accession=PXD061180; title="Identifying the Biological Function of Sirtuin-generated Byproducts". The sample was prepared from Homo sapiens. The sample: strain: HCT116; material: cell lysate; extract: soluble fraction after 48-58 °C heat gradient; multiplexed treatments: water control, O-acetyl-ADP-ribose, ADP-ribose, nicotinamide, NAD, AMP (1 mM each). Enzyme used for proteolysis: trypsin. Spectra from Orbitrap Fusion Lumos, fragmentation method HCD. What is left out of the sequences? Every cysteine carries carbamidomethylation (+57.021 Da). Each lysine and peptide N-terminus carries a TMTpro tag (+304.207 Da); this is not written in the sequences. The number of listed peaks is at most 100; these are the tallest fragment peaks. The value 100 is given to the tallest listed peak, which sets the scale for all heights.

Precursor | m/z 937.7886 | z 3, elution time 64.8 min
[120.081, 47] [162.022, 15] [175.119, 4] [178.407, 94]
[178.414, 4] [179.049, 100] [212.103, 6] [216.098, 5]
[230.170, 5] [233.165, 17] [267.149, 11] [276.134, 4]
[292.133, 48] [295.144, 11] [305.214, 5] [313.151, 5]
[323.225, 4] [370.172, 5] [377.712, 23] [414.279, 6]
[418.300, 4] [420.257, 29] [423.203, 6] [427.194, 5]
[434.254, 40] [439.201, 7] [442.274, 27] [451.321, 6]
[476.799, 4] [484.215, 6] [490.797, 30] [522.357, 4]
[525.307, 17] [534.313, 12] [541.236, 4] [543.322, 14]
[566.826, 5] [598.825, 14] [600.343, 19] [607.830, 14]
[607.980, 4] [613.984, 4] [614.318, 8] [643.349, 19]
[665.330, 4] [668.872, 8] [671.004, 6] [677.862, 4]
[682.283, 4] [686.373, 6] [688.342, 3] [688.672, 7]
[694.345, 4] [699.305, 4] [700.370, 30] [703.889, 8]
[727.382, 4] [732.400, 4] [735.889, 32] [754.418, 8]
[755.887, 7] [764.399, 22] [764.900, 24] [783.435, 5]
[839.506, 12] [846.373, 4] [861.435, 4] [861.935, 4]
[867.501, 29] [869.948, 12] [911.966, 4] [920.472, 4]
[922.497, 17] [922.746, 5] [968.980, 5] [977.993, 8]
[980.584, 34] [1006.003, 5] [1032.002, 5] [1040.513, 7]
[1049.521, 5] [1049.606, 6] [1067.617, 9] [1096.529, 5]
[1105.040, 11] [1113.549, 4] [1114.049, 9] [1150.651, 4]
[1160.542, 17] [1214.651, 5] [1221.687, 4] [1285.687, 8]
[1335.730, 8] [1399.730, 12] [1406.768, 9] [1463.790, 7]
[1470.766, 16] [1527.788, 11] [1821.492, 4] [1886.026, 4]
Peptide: HTGPGILSM(ox)ANAGPNTNGSQFFIC (99%)
PTMs: oxidation on M9 | Formula: C115[13C]7H188N32[15N]2O38S2 | Error: -0.0 ppm | Explained intensity: 72% | Source protein: Peptidyl-prolyl cis-trans isomerase A (PPIA, P62937) | Measured neutral mass: 2810.344 Da | Order not shown by the fragments: P4-G5, P14-N15, N17-G18
Annotation: 179.049 [y1], 292.133 [y2], 439.201 [y3], 442.274 [b1], 543.322 [b2], 600.343 [b3], 754.418 [b5], 377.712 [b5²⁺], 867.501 [b6], 434.254 [b6²⁺], 980.584 [b7], 490.797 [b7²⁺], 1067.617 [b8], 534.313 [b8²⁺], 1214.651 [b9], 607.830 [b9²⁺], 1285.687 [b10], 643.349 [b10²⁺], 1399.730 [b11], 700.370 [b11²⁺], 1470.766 [b12], 735.889 [b12²⁺], 1527.788 [b13], 764.399 [b13²⁺], 869.948 [b15²⁺], 920.472 [b16²⁺], 1006.003 [b18²⁺], 1049.521 [b19²⁺], 1113.549 [b20²⁺], 525.307 [b2-H2O], 1049.606 [b8-H2O], 1150.651 [b9-CH4SO], 598.825 [b9-H2O²⁺], 1221.687 [b10-CH4SO], 1335.730 [b11-CH4SO], 1406.768 [b12-CH4SO], 727.382 [b12-NH3²⁺], 1463.790 [b13-CH4SO], 755.887 [b13-NH3²⁺], 861.435 [b15-NH3²⁺], 911.966 [b16-NH3²⁺], 968.980 [b17-NH3²⁺], 1040.513 [b19-H2O²⁺], 1105.040 [b20-NH3²⁺], 414.279 [a1], 839.506 [a6], 212.103 [int PN], 216.098 [int NT], 267.149 [int FF-CO], 276.134 [int QF], 295.144 [int FF], 313.151 [int PNT], 370.172 [int GPNT], 423.203 [int QFF], 427.194 [int PNTN], 484.215 [int PNTNG], 120.081 [immonium F], 305.214 [tag ion], 764.900 [b13²⁺+i], 861.935 [b15-NH3²⁺+i], 1114.049 [b20²⁺+i]